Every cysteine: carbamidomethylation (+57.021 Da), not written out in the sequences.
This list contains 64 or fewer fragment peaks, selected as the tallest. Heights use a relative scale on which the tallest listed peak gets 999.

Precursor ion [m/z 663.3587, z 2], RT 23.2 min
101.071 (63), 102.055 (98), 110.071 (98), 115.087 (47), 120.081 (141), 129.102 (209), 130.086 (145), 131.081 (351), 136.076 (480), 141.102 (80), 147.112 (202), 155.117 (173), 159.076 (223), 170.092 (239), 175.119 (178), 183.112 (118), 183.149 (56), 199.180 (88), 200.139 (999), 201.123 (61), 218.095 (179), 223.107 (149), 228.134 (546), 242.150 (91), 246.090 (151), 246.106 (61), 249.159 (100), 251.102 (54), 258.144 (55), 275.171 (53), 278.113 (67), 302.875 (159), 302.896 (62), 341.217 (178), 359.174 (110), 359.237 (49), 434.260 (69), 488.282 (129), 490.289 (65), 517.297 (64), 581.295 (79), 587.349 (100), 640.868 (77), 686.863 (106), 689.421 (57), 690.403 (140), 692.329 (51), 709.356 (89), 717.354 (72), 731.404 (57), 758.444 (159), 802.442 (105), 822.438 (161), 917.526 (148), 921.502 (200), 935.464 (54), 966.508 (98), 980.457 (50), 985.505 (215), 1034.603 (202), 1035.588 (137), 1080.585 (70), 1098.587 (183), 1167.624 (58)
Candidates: {"NILYLQM[Oxidation]SSLK": 0.99}
Chemical formula: C59H100N14O18S
Calculated mass: 1324.7061 Da
Precursor mass error: -2.4 ppm
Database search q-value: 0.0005
Order taken from the database: N1-I2, S8-L10
Labelled peaks:
200.139 a2
228.134 b2
136.076 immonium Y
985.505 y8
129.102 y1-18
147.112 y1
921.502 y8-64
1098.587 y9
341.217 b3
822.438 y7
758.444 y7-64
130.086 y1-17
709.356 y6
581.295 y5
434.260 y4
517.297 y5-64
101.071 immonium Q
692.329 y6-17

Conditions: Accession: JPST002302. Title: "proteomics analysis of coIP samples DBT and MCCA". The analysed material came from Mus musculus. Conditions of this sample: treatment: IgG control pull-down. enzyme=trypsin. The instrument in this experiment was Q Exactive; ions were fragmented by HCD.